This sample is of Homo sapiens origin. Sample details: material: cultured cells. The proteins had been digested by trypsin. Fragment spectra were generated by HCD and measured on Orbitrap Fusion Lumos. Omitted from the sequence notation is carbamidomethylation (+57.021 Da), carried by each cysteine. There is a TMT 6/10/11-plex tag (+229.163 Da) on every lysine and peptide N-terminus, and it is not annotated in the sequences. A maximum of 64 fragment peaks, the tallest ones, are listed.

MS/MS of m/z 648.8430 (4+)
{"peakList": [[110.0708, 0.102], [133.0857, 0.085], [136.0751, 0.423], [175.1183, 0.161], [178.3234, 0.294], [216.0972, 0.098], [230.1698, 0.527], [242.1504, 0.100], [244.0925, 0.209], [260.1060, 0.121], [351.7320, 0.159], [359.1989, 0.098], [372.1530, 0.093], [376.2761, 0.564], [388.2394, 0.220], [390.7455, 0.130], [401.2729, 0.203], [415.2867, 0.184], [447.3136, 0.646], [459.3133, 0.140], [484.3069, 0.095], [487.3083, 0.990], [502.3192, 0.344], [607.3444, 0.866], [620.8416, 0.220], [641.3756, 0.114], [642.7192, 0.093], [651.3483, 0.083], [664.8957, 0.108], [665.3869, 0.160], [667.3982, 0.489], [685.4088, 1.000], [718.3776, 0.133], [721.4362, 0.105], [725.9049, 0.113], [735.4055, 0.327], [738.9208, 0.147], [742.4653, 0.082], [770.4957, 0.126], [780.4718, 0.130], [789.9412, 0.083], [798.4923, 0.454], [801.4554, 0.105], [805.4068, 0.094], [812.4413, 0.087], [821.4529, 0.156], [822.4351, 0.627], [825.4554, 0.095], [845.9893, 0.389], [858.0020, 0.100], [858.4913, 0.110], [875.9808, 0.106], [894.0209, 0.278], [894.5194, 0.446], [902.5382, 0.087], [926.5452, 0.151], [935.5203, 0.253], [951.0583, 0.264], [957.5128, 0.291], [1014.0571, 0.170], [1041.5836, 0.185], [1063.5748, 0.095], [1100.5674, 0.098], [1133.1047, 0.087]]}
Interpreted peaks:
y1 +K	376.2761
y2 +A	447.3136
y3 +C	607.3444
y4 +Q	735.4055
y5 +S	822.4351
y6 +L	935.5203
y7 +Q	1063.5748
b2 +AS	388.2394
b3 +V	487.3083
b5 +PT	685.4088
b6 +I	798.4923
b7 +Q	926.5452
b8 +D	1041.5836
y4-NH3	718.3776
y5-NH3	805.4068
b5-H2O	667.3982
a3	459.3133
a6	770.4957
internal SQ	216.0972
internal IQ	242.1504
internal QD	244.0925
internal MQ	260.1060
internal QDQ	372.1530
cleaved tag	230.1698
Proposed peptides:
#1 ASVPTIQDQASAMQLSQCAK [near certain]
Modifications: only the fixed ones; Calculated monoisotopic mass: 2591.3453 Da; Error: -0.9 ppm; Matched intensity: 56%; Bonds covered: 13 of 19; Protein: Talin-1 (TLN1, Q9Y490); Location: 1006-1025; Organism: Homo sapiens; Observed mass: 2591.343 Da